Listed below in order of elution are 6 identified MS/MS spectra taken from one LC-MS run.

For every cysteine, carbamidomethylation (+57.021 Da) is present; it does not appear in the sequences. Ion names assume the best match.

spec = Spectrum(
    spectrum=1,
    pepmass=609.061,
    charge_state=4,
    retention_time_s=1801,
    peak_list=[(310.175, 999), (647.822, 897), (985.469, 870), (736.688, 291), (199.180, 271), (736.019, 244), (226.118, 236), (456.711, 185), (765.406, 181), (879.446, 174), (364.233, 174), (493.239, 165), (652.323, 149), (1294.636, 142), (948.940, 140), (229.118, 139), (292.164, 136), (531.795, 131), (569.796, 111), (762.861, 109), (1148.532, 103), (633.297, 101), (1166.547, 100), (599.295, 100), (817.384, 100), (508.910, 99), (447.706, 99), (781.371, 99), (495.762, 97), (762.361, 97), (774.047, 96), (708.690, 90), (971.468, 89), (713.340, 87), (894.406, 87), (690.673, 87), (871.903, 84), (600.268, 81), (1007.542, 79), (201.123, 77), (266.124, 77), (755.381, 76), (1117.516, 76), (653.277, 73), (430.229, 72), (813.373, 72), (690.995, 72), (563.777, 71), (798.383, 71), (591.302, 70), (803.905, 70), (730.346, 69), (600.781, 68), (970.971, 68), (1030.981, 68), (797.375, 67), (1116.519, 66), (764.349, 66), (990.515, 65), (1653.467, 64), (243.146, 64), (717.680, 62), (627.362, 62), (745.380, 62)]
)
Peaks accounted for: y2 (310.18); y9(2+) (563.78); y10(2+) (599.30); y11 (1294.64); y11(2+) (647.82); y12(2+) (713.34); y16(2+) (970.97); y18(3+) (736.02); b3 (364.23); b5 (652.32); b6 (765.41); b7 (879.45); b8 (1007.54); b9(2+) (569.80); y2-18 (292.16); b8-17 (990.52); b8-17(2+) (495.76); a2 (199.18); internal PAG (226.12); internal NK (243.15); internal HQ (266.12); y16(2+)+i (971.47)
Plausible peptides:
1. IIHQCLNKMPAGPVRYEDYK isolated at M+1 (0.99)
Mods: only the fixed ones; Taxon: Chaetomium thermophilum

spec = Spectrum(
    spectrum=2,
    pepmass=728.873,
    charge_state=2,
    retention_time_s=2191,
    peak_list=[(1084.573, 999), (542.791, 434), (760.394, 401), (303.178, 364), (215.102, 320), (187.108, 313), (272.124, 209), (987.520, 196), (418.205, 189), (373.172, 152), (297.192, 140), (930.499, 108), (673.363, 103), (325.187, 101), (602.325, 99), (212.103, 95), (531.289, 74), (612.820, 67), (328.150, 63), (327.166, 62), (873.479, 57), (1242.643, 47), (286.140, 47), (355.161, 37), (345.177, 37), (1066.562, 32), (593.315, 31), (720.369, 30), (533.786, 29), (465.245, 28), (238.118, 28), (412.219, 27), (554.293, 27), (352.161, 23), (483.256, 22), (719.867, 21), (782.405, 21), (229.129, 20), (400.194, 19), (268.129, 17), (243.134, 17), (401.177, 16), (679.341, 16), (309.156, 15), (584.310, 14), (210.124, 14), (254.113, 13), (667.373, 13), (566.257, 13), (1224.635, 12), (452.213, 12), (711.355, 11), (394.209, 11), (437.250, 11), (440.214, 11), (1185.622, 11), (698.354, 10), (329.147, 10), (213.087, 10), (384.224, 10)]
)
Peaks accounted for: y3 (303.18); y4 (418.21); y5 (531.29); y6 (602.33); y7 (673.36); y8 (760.39); y9 (873.48); y10 (930.50); y11 (987.52); y12 (1084.57); y12(2+) (542.79); y13 (1185.62); y13(2+) (593.32); y14 (1242.64); b2 (215.10); b3 (272.12); b4 (373.17); y2-17 (229.13); y4-18 (400.19); y4-17 (401.18); y12-18 (1066.56); y12-18(2+) (533.79); y13-18(2+) (584.31); y14-18 (1224.64); y14-18(2+) (612.82); b3-18 (254.11); b4-18 (355.16); b5-18 (452.21); b7-18 (566.26); b8-18 (679.34); a2 (187.11); a4 (345.18); precursor-18(2+) (719.87); internal PGG (212.10); internal LN(deam)G (286.14); internal PGGI (325.19); internal PGGIS (412.22); internal PGGISA (483.26); precursor-18(2+)+i (720.37)
Plausible peptides:
1. DVGTPGGISAALN(deam)GAR (0.99)
Mods: deamidation on N13; Taxon: Chaetomium thermophilum

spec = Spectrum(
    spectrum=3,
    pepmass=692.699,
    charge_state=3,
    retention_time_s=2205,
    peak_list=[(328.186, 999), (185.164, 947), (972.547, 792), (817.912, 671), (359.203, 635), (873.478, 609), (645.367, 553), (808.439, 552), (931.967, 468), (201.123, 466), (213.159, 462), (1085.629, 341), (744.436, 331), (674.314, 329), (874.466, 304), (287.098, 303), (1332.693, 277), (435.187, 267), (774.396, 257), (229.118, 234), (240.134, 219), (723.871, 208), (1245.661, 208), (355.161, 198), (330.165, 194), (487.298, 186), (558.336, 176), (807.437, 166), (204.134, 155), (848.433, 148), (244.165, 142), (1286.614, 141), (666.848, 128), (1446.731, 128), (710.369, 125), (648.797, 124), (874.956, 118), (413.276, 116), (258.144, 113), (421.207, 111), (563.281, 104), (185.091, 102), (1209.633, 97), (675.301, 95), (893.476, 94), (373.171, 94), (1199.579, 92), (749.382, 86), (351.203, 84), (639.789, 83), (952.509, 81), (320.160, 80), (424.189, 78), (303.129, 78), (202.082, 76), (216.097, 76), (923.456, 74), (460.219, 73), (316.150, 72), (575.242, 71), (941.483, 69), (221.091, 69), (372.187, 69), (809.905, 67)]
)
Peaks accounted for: y3 (359.20); y4 (487.30); y5 (558.34); y6 (645.37); y7 (744.44); y8 (873.48); y9 (972.55); y10 (1085.63); y11 (1245.66); y12 (1332.69); y12(2+) (666.85); y13 (1446.73); y13(2+) (723.87); y14(2+) (774.40); y15(2+) (817.91); y17(2+) (931.97); b2 (213.16); b3 (328.19); y17-17(2+) (923.46); a2 (185.16); internal PS (185.09); internal IS (201.12); internal NS (202.08); internal TN (216.10); internal LD (229.12); internal VSA-18 (240.13); internal VSA (258.14); internal STN (303.13); internal DIS (316.15); internal SCIV (460.22)
Plausible peptides:
1. VLDISTNSCIVEVSAKPSR isolated at M+1 (0.99)
Mods: only the fixed ones; Taxon: Chaetomium thermophilum

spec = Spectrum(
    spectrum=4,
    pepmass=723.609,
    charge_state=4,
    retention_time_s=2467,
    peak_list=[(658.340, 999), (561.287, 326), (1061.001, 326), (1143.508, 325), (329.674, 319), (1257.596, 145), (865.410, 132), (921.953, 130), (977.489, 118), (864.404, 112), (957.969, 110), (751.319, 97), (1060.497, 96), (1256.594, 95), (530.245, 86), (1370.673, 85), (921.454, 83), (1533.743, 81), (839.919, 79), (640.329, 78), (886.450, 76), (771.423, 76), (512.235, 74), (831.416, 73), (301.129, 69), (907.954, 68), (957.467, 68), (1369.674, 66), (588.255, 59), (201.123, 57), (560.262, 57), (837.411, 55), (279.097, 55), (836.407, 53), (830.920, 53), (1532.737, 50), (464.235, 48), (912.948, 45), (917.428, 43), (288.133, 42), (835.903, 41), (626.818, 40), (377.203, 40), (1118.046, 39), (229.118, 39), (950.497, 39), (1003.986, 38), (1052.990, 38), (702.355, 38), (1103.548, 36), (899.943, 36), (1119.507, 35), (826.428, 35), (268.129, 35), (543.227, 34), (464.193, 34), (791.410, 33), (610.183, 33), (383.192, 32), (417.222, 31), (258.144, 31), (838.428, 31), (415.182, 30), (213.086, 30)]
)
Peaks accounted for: y3 (377.20); y4 (464.24); y5 (561.29); y6 (658.34); y6(2+) (329.67); y7 (771.42); y8 (886.45); y16(2+) (957.47); b2 (288.13); b4 (588.26); b5 (751.32); b6 (864.40); b7 (977.49); b13(2+) (839.92); b14(2+) (921.45); b16(2+) (1060.50); y2-18 (258.14); y6-18 (640.33); y15-18(2+) (899.94); b13-18(2+) (830.92); b13-17(2+) (831.42); b14-17(2+) (912.95); a4 (560.26); a6 (836.41); internal DL-28 (201.12); internal DL (229.12); internal YD (279.10); internal YH (301.13); internal PPST (383.19); internal PSTE (415.18); internal PYR (417.22); internal YHY (464.19); internal PPSTE (512.24); internal PYRPST (702.36); a6+i (837.41); b6+i (865.41); b14(2+)+i (921.95); y16(2+)+i (957.97); b16(2+)+i (1061.00)
Plausible peptides:
1. WTYHYLLPYRPSTYYDLPPSTEK isolated at M+1 (0.99)
Mods: none; Taxon: Chaetomium thermophilum

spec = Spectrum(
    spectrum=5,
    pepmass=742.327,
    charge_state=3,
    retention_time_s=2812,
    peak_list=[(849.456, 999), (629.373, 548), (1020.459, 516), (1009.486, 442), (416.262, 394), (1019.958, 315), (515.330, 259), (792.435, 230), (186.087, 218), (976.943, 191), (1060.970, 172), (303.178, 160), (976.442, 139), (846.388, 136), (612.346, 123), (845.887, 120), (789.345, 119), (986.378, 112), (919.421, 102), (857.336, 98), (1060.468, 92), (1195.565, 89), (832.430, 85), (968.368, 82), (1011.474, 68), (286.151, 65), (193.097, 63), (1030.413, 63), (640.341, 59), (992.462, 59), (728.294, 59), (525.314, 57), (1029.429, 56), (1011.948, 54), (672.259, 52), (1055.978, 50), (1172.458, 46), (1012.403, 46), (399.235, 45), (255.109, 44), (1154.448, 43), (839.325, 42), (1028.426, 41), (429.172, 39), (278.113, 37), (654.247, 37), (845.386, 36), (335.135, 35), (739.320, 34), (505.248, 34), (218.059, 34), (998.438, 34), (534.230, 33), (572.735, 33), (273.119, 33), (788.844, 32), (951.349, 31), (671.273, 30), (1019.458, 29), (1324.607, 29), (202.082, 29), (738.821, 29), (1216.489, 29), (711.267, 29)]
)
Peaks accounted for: y2 (303.18); y3 (416.26); y4 (515.33); y5 (629.37); y6 (792.44); y7 (849.46); y8 (1009.49); y8(2+) (505.25); y9 (1195.57); y10 (1324.61); b2 (186.09); b3 (273.12); b5 (534.23); b9 (1030.41); b10 (1216.49); y2-17 (286.15); y3-17 (399.24); y5-17 (612.35); y7-17 (832.43); y8-17 (992.46); b3-18 (255.11); b9-18 (1012.40); internal SN (202.08); internal CG (218.06); internal YN (278.11); internal GYN (335.14)
Plausible peptides:
1. NASNFLTEEWCGYNVLQR and an aluminium ion in place of three protons (+23.958 Da), position not fixed by the fragments (0.90)
Taxon: Chaetomium thermophilum

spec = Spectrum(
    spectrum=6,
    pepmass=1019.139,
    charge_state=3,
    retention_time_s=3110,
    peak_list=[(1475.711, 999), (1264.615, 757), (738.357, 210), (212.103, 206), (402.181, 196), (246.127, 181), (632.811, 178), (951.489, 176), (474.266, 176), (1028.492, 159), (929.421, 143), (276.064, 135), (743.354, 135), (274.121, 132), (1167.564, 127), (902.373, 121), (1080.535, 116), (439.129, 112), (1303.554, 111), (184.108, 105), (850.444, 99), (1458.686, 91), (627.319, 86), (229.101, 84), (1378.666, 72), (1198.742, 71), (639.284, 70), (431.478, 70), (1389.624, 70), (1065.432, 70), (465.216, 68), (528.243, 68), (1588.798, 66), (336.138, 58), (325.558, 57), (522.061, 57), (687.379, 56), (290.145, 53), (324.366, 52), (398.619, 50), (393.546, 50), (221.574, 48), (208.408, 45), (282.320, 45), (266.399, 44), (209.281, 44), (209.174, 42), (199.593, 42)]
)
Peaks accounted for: y2 (290.15); y4 (474.27); y6 (687.38); y7 (850.44); y8 (951.49); y9 (1080.54); y10 (1167.56); y11 (1264.62); y11(2+) (632.81); y12 (1378.67); y13 (1475.71); y13(2+) (738.36); y14 (1588.80); b2 (274.12); b3 (402.18); b6 (743.35); b8 (929.42); b9 (1028.49); b11 (1303.55); y13-17 (1458.69); a2 (246.13); internal PN-28 (184.11); internal PN (212.10); internal PM (229.10); internal CD (276.06); internal CDY (439.13); internal PMLDAV (627.32)
Plausible peptides:
1. CIQPMLDAVCDYLPNPSETYNVALDR isolated at M+1 (0.99)
Mods: only the fixed ones; Taxon: Chaetomium thermophilum

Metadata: Sample origin: Thermochaetoides thermophila. Purified complex I reduced with TCEP, alkylated with IAA, digested on S-Trap, C18 desalted; nanoLC on 50 cm C18 column, 45 min gradient, Orbitrap Fusion Lumos data-dependent HCD. Sample details: material: purified mitochondrial complex I. Proteolysis was carried out with trypsin. Peptides were fragmented with HCD and the spectra were recorded on Orbitrap Fusion Lumos.